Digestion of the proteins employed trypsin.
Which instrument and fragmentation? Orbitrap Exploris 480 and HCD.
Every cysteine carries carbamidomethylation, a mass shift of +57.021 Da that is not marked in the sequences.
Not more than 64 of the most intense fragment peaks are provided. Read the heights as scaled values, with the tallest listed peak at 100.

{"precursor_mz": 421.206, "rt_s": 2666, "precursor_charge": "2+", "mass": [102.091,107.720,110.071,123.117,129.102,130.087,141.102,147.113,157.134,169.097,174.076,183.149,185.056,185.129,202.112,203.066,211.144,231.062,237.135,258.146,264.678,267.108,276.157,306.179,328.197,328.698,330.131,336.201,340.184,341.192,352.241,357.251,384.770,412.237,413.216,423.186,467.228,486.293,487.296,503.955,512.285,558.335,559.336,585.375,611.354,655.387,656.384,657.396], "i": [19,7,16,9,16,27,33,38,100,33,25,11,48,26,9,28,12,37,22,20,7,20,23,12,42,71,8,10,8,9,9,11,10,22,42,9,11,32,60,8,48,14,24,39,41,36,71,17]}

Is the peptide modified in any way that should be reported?
No, none to report.

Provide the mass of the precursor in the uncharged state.
Taking the proton mass 1.00728 off the m/z and then multiplying by 2 gives 840.397 Da.

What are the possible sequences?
{"DDVVHEK": "99%"}

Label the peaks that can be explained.
110.071 → imm. H
129.102 → y1-18
130.087 → y1-17
147.113 → y1
203.066 → a2
231.062 → b2
258.146 → y2-18
276.157 → y2
306.179 → y5^2+
330.131 → b3
336.201 → int. VVH
413.216 → y3
512.285 → y4
611.354 → y5

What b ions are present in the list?
b2 and b3.

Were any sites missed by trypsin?
None present.

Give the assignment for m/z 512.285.
The m/z 512.285 peak is y4, meaning the last 4 residues (VHEK), charge 1+.

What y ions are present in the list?
y1, y2, y3, y4 and y5.